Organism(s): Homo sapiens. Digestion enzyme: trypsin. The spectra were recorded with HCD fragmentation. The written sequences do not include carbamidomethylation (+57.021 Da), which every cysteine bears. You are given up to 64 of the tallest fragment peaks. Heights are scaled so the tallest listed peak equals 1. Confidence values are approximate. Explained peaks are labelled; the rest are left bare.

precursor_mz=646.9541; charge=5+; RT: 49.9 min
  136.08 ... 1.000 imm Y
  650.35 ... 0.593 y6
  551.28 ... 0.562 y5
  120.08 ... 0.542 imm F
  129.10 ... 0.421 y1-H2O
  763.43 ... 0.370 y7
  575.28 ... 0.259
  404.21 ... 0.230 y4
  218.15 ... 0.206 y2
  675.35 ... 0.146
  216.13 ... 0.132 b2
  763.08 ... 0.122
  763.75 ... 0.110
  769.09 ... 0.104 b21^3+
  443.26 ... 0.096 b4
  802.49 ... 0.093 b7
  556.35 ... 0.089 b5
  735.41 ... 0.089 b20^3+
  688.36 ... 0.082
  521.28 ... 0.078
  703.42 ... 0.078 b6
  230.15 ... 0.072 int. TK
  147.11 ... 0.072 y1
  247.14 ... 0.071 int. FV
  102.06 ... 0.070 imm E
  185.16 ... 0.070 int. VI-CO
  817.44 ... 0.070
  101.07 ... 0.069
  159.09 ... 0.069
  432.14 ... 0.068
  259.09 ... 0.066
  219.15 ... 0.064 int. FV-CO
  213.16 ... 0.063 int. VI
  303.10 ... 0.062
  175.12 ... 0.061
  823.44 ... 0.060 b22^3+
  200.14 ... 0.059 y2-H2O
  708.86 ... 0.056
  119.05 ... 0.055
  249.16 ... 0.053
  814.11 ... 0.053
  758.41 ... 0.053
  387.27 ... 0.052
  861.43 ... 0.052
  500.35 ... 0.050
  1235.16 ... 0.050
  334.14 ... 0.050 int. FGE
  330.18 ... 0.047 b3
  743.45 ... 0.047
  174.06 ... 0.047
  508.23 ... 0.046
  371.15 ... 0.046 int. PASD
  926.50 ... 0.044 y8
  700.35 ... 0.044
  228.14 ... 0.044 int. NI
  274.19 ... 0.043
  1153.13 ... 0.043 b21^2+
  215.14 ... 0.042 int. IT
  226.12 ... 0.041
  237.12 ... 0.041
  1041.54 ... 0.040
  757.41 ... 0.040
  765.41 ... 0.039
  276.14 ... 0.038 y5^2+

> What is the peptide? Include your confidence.
1) SKNILFVITKPDVYKSPASDTYIVFGEAK | very high

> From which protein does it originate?
Nascent polypeptide-associated complex subunit alpha (NACA, Q13765), residues 99 to 127.

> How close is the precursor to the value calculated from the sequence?
The deviation from the calculated m/z of 646.9528 is +2.1 ppm.